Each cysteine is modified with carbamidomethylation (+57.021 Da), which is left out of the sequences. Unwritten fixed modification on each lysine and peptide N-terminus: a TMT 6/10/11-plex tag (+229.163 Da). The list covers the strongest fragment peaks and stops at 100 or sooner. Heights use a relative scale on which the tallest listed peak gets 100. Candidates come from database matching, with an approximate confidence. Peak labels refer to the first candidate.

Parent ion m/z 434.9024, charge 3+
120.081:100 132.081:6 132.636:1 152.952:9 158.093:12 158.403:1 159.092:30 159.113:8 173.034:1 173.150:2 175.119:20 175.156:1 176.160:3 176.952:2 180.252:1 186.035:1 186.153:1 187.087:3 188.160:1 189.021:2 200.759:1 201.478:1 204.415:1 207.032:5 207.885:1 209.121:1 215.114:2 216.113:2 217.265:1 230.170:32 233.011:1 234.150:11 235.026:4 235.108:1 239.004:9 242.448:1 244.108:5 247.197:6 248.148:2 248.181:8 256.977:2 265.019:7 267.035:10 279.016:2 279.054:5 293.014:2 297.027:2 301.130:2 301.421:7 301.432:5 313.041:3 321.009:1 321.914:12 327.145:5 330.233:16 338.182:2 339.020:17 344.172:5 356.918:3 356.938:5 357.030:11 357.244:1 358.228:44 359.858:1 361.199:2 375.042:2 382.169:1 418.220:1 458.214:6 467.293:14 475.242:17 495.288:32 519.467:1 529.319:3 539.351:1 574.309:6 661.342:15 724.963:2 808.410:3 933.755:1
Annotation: 175.119 (y1), 361.199 (y2), 418.220 (y3), 475.242 (y4), 574.309 (y5), 661.342 (y6), 808.410 (y7), 358.228 (b1), 495.288 (b2), 248.148 (b2^2), 158.093 (y1-NH3), 344.172 (y2-NH3), 458.214 (y4-NH3), 330.233 (a1), 467.293 (a2), 216.113 (internal GW-CO), 235.108 (internal FS), 244.108 (internal GW), 301.130 (internal GGW), 120.081 (Imm-F), 159.092 (Imm-W), 230.170 (whole tag)
Peptide call: QHFSVGGWR (confidence 99%)
PTMs: only the fixed ones
Elemental formula: C57[13C]4H88N17[15N]O14
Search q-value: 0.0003
Source protein: (E3-independent) E2 ubiquitin-conjugating enzyme UBE2O (Ube2o, Q6ZPJ3)
Location: 1126-1134
Species: Mus musculus
Neutral mass: 1301.685 Da
Order not fixed by the main ion series: none

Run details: Source organism: Mus musculus. Recorded for this sample: run type: fraction series; material: hippocampus; time: 12 months of age; extract: RIPA-insoluble fraction (8 M urea, 2% SDS); tmt mix: wild type and N40K transgenic; fraction: 15. Proteins were digested with trypsin. Tandem mass spectra were obtained on Q Exactive HF by means of HCD fragmentation.